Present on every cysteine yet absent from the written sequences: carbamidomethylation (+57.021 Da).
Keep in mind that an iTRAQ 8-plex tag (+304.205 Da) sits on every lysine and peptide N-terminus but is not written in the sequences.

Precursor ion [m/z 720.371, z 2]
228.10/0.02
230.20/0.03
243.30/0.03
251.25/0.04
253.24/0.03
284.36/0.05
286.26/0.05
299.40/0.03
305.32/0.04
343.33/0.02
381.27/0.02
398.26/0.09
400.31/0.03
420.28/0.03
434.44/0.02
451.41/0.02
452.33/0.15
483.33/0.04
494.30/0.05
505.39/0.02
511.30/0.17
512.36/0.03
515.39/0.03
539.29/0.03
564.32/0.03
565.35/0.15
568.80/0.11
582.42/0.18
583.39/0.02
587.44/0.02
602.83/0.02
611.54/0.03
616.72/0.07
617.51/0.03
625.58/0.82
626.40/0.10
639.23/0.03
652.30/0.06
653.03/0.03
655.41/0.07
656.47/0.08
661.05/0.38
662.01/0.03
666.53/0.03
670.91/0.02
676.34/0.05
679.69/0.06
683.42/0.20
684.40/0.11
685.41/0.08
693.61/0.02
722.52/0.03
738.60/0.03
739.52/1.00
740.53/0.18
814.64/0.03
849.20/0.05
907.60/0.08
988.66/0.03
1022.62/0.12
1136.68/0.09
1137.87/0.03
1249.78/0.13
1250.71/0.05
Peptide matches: {"M(+15.99)SSLPADNLAT": "99%"}
Modifications: oxidation on M1
Calculated mass: 1438.7280 Da
Bonds covered: 8 of 10
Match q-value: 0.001
Source protein: Pituitary adenylate cyclase-activating polypeptide type I receptor (Adcyap1r1, P32215)
Peaks accounted for: 814.64 -> y(8), 988.66 -> y(10), 452.33 -> b(1), 539.29 -> b(2), 626.40 -> b(3), 739.52 -> b(4), 907.60 -> b(6), 1022.62 -> b(7), 1136.68 -> b(8), 1249.78 -> b(9), 286.26 -> y(3)-H2O, 400.31 -> y(4)-H2O, 515.39 -> y(5)-H2O, 587.44 -> y(6)-NH3, 683.42 -> y(7)-H2O, 511.30 -> a(2), 740.53 -> b(4) M+1, 1137.87 -> b(8) M+1, 1250.71 -> b(9) M+1

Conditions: The biological material was derived from Rattus rattus. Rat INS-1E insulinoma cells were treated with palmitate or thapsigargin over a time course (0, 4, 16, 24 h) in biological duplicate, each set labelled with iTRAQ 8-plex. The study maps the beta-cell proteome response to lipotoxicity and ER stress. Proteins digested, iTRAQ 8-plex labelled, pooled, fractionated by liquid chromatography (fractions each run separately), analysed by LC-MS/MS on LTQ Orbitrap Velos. Conditions of this sample: material: INS-1E insulinoma cells; strain: INS-1E. Digest: trypsin. Setup: LTQ Orbitrap Velos, CID. The fragment scans are low resolution (about ±0.5 m/z).